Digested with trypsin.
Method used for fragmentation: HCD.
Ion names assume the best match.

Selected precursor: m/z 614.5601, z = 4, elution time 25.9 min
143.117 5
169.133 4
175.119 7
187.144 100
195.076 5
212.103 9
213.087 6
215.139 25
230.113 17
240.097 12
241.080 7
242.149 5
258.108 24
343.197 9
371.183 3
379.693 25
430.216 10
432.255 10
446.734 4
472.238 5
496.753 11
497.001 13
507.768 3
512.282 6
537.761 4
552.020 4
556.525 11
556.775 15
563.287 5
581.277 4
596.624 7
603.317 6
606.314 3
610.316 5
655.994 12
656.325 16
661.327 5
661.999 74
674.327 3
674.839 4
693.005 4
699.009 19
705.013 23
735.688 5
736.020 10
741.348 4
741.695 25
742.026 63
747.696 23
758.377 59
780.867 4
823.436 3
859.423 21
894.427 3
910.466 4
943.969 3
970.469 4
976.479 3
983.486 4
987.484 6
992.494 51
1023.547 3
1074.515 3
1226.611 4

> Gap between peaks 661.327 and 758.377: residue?
Gap of 97.050 observed, consistent with residue mass 97.053 for proline (P).

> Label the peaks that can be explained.
y1 at 175.12, a2 at 187.14, internal PN at 212.10, b2 at 215.14, internal QT at 230.11, internal QE-H2O at 240.10, internal LQ at 242.15, internal QE at 258.11, b3 at 343.20, y6-NH3++ at 371.18, y6++ at 379.69, y7++ at 430.22, y3 at 432.26, b4 at 472.24, y9++ at 537.76, y10++ at 581.28, y17+++ at 596.62, y5 at 661.33, y19+++ at 662.00, y20+++ at 705.01, y6-NH3 at 741.35, y21+++ at 747.70, y6 at 758.38, y15++ at 780.87, y7 at 859.42, y17++ at 894.43, y18++ at 943.97, y19-H2O++ at 983.49, y8 at 987.48, y19++ at 992.49, y9 at 1074.52

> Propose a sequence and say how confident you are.
- TLQEPVARPSGASSSQTPNDKER (0.99)

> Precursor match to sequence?
Against the calculated m/z of 614.5597, the error is +0.6 ppm.

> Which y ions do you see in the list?
y1, y3, y5, y6, y7, y8, y9, y10, y15, y17, y18, y19, y20 and y21.

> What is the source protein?
tRNA-uridine aminocarboxypropyltransferase 2 (DTWD2, Q8NBA8), residues 9 to 31.

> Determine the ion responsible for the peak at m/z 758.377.
At m/z 758.377 the ion is y6, which denotes the last 6 residues (PNDKER), charge 1+.